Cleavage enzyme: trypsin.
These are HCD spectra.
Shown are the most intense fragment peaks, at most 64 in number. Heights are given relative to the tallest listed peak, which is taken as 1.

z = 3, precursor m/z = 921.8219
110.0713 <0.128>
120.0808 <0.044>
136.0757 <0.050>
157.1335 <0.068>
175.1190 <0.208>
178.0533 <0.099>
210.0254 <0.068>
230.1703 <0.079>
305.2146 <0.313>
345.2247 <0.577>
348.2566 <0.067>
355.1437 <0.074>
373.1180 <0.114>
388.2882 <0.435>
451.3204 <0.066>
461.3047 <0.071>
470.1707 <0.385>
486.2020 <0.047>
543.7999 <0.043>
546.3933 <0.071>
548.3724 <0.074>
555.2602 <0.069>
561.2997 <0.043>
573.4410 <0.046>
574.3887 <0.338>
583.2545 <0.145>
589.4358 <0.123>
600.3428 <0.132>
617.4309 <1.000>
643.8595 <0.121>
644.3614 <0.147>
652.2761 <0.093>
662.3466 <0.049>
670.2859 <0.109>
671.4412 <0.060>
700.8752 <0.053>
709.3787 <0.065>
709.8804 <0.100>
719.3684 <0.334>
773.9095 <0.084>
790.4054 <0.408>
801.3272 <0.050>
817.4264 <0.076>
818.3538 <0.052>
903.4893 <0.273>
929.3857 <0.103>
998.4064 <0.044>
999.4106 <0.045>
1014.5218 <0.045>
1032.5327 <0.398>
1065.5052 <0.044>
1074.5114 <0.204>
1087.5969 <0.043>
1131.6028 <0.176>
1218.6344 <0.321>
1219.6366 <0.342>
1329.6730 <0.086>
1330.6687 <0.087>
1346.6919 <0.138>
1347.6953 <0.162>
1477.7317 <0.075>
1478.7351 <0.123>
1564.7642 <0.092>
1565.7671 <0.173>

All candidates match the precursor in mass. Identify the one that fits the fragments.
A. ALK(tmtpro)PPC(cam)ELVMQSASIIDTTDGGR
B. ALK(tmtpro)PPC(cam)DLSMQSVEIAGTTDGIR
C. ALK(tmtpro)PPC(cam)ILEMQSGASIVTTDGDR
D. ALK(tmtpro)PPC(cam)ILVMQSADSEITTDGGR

The answer is ALK(tmtpro)PPC(cam)DLSMQSVEIAGTTDGIR, option B. For the b and y ions, the match counts are 3 for A, 18 for B, 3 for C and 4 for D.

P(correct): 0.99
What each peak is:
y1+ 175.1190
y3+ 345.2247
y5+ 561.2997
y6+ 662.3466
y7+ 719.3684
y8+ 790.4054
y9+ 903.4893
y10+ 1032.5327
y11+ 1131.6028
y12+ 1218.6344
y13+ 1346.6919
y14+ 1477.7317
y15+ 1564.7642
b3+ 617.4309
b7++ 543.7999
b8++ 600.3428
b9++ 643.8595
b10++ 709.3787
y10-H2O+ 1014.5218
y13-NH3+ 1329.6730
y20-NH3++ 1065.5052
a2+ 157.1335
a3+ 589.4358
int PPC(cam) 355.1437
int PC(cam)D 373.1180
int PPC(cam)D 470.1707
int PC(cam)DL 486.2020
int LK(tmtpro) 546.3933
int PPC(cam)DL 583.2545
int PPC(cam)DLS 670.2859
tag ion 305.2146
b9++ iso1 644.3614
b10++ iso1 709.8804
y12+ iso1 1219.6366
y13-NH3+ iso1 1330.6687
y13+ iso1 1347.6953
y14+ iso1 1478.7351